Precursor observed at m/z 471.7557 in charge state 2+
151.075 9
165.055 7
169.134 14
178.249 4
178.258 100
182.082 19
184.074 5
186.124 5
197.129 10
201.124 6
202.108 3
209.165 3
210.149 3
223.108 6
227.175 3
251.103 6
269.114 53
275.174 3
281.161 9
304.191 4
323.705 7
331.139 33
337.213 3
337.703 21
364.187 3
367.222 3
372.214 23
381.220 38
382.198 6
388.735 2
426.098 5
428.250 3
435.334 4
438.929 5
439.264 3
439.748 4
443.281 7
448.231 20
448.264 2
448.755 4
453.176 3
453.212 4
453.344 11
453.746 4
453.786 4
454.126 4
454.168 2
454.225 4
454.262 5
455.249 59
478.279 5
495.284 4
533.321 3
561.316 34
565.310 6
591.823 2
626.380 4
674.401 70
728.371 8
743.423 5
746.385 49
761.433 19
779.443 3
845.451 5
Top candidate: PVGGHILSY, probability 75%; else PVGGHIISY, probability 25%
Peaks accounted for, assuming the first:
| m/z | ion |
|---|---|
| 182.082 | y1 |
| 269.114 | y2 |
| 382.198 | y3 |
| 495.284 | y4 |
| 746.385 | y7 |
| 845.451 | y8 |
| 197.129 | b2 |
| 448.231 | b5 |
| 561.316 | b6 |
| 281.161 | b6++ |
| 674.401 | b7 |
| 337.703 | b7++ |
| 761.433 | b8 |
| 381.220 | b8++ |
| 251.103 | y2-H2O |
| 364.187 | y3-H2O |
| 728.371 | y7-H2O |
| 743.423 | b8-H2O |
| 372.214 | b8-H2O++ |
| 169.134 | a2 |
| 533.321 | a6 |
| 201.124 | internal-LS |
| 227.175 | internal-IL |

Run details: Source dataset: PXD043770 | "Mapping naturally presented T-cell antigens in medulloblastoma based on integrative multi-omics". The sample was obtained from Homo sapiens. Conditions of this sample: material: brain tumor tissue; clinical group: medulloblastoma; extract: HLA class I immunoprecipitation (W6/32). Digestion: none; peptides measured without protease treatment. Instrument = Orbitrap Fusion Lumos; fragmentation = CID.